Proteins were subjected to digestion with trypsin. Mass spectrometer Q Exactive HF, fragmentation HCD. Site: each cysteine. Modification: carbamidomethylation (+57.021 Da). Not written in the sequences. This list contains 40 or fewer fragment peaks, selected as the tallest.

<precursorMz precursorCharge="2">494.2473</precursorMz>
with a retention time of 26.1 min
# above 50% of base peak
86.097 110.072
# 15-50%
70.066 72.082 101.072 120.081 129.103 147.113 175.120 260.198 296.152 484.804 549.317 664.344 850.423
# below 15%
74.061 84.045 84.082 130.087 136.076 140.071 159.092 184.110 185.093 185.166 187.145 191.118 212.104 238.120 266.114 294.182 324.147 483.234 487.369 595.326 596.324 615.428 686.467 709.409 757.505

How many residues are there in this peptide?
A total of 7 residues.

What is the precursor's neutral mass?
986.480 Da, where the mass equals 2 times (m/z − 1.00728).

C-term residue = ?
R, arginine.

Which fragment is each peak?
ion	m/z
imm(L/I)	86.10
imm(H)	110.07
imm(F)	120.08
imm(W)	159.09
y1	175.12
a2	296.15
b2	324.15
y4	549.32
y5	664.34
y6	850.42

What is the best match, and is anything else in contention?
HWDFNIR, secure

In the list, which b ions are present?
b2.